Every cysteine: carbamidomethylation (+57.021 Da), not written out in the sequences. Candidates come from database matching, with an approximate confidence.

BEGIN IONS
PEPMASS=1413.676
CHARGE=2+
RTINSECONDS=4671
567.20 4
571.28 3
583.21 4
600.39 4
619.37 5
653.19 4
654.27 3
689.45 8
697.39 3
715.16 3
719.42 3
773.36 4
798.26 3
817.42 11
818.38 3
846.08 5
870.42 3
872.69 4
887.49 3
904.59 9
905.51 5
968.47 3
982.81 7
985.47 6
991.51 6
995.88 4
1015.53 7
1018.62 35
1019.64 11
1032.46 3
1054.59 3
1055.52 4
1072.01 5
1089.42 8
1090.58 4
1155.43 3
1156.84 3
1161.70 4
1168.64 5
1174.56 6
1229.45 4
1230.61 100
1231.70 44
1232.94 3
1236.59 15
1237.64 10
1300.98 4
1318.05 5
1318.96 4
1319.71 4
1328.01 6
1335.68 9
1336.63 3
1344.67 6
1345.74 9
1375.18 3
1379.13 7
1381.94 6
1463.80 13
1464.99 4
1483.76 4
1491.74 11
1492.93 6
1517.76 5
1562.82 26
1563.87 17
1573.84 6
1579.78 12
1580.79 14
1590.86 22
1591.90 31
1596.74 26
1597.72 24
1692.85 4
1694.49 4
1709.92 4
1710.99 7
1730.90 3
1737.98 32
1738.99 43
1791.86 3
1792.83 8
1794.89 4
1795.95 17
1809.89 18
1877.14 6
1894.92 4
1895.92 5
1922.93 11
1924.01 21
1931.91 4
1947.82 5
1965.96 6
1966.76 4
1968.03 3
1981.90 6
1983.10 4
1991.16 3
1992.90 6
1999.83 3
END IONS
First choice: [+27.9949]-SGPFGQIFRPDNFVFGQSGAGNNWAK
Assignment confidence: possible, 55%
Alternatives: S[+27.9949]GPFGQIFRPDNFVFGQSGAGNNWAK - unlikely, 30%
Neutral mass: 2825.337 Da
Fragment annotation (top candidate):
689.45  y6
697.39  b7-H2O
817.42  y8
818.38  y8 13C
887.49  y9-NH3
904.59  y9
905.51  y9 13C
1015.53  y10-NH3
1018.62  b9
1019.64  b9 13C
1032.46  y10
1089.42  y11
1090.58  y11 13C
1230.61  b11
1231.70  b11 13C
1236.59  y12
1237.64  y12 13C
1335.68  y13
1336.63  y13 13C
1344.67  b12
1463.80  a13
1491.74  b13
1492.93  b13 13C
1562.82  a14
1573.84  b14-NH3
1579.78  y15-NH3
1580.79  y15-NH3 13C
1590.86  b14
1596.74  y15
1597.72  y15 13C
1709.92  a15
1737.98  b15
1791.86  y17-NH3
1794.89  b16
1894.92  a17
1922.93  b17
1992.90  b18-NH3

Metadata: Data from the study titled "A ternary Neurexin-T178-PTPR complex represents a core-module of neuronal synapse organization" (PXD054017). Species listed for the study: Mus musculus and Rattus norvegicus. Sample conditions: material: brain membrane fraction; treatment: affinity purification with anti-GBRG2; method: Orbitrap Elite, CID top10. Peptides were generated by digestion with trypsin. Fragments were measured at unit resolution, so match them within 0.5 m/z.